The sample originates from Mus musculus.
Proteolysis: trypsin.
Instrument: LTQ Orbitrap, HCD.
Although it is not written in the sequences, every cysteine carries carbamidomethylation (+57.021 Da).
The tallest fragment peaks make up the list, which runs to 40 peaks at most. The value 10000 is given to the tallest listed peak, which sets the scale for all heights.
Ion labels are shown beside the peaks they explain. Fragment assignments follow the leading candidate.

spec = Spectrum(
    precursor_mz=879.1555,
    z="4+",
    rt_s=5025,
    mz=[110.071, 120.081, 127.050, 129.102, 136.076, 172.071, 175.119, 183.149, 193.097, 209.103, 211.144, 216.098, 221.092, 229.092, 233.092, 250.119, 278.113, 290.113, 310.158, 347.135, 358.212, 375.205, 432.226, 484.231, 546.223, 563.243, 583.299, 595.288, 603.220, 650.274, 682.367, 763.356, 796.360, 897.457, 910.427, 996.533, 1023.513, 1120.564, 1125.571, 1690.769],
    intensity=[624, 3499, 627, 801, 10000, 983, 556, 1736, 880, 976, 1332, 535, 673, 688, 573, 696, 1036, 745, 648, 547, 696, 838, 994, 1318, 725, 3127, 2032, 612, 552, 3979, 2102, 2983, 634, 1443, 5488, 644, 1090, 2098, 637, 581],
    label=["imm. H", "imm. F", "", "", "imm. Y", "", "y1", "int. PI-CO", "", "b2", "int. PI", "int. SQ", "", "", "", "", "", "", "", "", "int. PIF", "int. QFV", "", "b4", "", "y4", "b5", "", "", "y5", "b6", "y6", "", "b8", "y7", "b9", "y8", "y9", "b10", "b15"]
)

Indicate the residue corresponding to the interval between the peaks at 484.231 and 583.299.
With a residue mass of 99.068, valine (V) matches the gap of 99.068.

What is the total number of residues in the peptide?
Length: 30 residues.

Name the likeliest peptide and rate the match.
1. HAQFVVSQVESYDEAKDDDETPIFLSPCMR (confident, 99%)

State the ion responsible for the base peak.
The peak at m/z 136.076 belongs to imm. Y, i.e. the immonium ion of tyrosine.